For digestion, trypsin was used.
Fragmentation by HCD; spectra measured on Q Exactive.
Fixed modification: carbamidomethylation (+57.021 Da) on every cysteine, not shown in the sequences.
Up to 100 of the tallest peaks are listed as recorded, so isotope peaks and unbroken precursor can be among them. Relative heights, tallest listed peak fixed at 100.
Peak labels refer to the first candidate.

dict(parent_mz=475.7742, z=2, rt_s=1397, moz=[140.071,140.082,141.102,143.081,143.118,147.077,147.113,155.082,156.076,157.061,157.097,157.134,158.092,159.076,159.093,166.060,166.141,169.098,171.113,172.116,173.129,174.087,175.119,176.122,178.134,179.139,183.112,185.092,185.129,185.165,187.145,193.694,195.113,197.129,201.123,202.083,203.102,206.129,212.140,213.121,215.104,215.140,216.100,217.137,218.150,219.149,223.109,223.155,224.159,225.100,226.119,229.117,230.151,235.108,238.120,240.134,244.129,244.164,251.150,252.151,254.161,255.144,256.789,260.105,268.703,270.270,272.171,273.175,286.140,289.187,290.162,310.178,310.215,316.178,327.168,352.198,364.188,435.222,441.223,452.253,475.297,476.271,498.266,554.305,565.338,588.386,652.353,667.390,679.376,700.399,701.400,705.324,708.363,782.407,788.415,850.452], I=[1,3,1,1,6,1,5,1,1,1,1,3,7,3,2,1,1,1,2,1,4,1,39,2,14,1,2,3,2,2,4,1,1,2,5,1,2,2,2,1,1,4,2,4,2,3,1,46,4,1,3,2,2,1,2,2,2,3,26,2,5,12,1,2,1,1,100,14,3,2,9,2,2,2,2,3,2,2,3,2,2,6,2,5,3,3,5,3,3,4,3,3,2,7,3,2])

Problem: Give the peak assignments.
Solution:
158.092,y1-NH3
175.119,y1
176.122,y1 isotope
187.145,int IT-CO
197.129,int IT-H2O
215.104,int VD
215.140,int IT
223.155,a2
224.159,a2 isotope
251.150,b2
252.151,b2 isotope
254.161,y2-H2O
255.144,y2-NH3
272.171,y2
273.175,y2 isotope
352.198,b3
679.376,b6
700.399,y6
701.400,y6 isotope

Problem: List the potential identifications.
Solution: HITLVDPR
ID confidence: 85%
Not ruled out: nothing close

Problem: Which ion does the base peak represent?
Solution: m/z 272.171 is due to y2, that is, the last 2 residues (PR), charge 1+.